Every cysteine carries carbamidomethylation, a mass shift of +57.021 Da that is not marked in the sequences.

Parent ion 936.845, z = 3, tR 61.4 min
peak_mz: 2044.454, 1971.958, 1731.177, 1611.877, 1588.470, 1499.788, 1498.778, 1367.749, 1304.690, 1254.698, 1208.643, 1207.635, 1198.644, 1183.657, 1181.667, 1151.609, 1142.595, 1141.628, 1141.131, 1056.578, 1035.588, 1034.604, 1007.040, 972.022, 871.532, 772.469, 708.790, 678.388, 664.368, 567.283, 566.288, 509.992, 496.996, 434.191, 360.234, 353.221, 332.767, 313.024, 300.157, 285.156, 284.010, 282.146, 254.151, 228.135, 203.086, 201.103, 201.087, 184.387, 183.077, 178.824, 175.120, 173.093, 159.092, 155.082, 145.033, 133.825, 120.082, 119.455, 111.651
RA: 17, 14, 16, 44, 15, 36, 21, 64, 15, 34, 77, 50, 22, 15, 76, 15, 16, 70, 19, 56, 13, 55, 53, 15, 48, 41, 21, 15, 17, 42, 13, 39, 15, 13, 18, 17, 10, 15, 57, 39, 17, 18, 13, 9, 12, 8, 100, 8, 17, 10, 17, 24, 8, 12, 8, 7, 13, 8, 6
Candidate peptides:
1) EAVLNGLVATEVLMWFYVGEIIGKR as its M+1 isotope | 0.85
2) another sequence or form | 0.15
Modified residues: none
Chemical formula: C131H207N31O35S
Monoisotopic mass: 2806.5092 Da
Matched intensity: 57%
Observed mass: 2807.513 Da (M+1 peak)
Order not fixed by the main ion series: E1-A2, L4-N5, G6-V12, G19-I22, G23-K24
Annotation:
| m/z | ion |
|---|---|
| 120.082 | immonium F |
| 159.092 | immonium W |
| 173.093 | a2 |
| 175.120 | y1 |
| 183.077 | b2-H2O |
| 201.087 | b2 |
| 228.135 | int. LN |
| 282.146 | b3-H2O |
| 285.156 | int. LNG |
| 300.157 | b3 |
| 360.234 | y3 |
| 566.288 | b6-H2O |
| 567.283 | b6-NH3 |
| 772.469 | y7 |
| 871.532 | y8 |
| 1034.604 | y9 |
| 1141.131 | y20++ |
| 1141.628 | y20++ iso1 |
| 1181.667 | y10 |
| 1254.698 | y22++ |
| 1367.749 | y11 |
| 1498.778 | y12 |
| 1499.788 | y12 iso1 |
| 1611.877 | y13 |

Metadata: The biological material was derived from Homo sapiens. Digestion of the proteins employed trypsin. Note that fragmentation was by HCD.